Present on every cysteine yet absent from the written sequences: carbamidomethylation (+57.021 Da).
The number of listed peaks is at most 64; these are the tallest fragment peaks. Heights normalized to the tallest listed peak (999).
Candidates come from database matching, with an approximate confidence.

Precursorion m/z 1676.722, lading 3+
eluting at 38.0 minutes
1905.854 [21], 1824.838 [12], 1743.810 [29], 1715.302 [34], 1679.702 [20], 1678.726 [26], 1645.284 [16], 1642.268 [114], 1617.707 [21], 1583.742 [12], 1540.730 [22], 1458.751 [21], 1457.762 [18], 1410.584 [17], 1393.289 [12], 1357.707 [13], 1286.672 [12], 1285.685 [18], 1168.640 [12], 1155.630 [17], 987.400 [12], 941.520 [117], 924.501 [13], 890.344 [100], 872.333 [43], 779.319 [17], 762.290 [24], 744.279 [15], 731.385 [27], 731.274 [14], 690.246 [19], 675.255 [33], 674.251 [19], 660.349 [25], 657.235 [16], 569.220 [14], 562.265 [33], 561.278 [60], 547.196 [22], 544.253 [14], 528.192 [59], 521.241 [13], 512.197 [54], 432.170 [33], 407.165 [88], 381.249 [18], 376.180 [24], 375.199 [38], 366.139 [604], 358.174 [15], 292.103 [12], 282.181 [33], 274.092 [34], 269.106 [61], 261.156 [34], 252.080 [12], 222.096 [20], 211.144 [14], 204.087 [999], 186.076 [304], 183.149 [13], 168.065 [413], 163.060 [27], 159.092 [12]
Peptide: MHYDQSQPPYYNVTAMNVPIAVWNGGK with an N-glycan of about 1947 Da, composition not settled, taking the precursor as the M+1 isotope peak (0.90)
Precursor neutral mass: 5027.144 Da
Peak labels:
immonium W	159.09
HexNAc-2H2O oxonium	168.07
internal PI-CO	183.15
HexNAc-H2O oxonium	186.08
HexNAc oxonium	204.09
internal PI	211.14
y(3)	261.16
b(2)	269.11
internal PIA	282.18
y(4)-NH3	358.17
HexHexNAc oxonium	366.14
y(4)	375.20
internal VPIA	381.25
b(3)	432.17
internal PPYY	521.24
Hex2HexNAc oxonium	528.19
y(5)-NH3	544.25
b(4)	547.20
y(5)	561.28
y(6)	660.35
b(5)	675.26
y(7)	731.39
b(6)-H2O	744.28
b(6)	762.29
b(7)-H2O	872.33
b(7)	890.34
y(9)-NH3	924.50
y(9)	941.52
b(8)	987.40
b(11)	1410.58
y(14)	1457.76
Y0++	1540.73
Y1++	1642.27
Y2++	1743.81
Y3++	1824.84
Y4++	1905.85

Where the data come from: Protein digestion was performed with trypsin. Peptides were fragmented with HCD.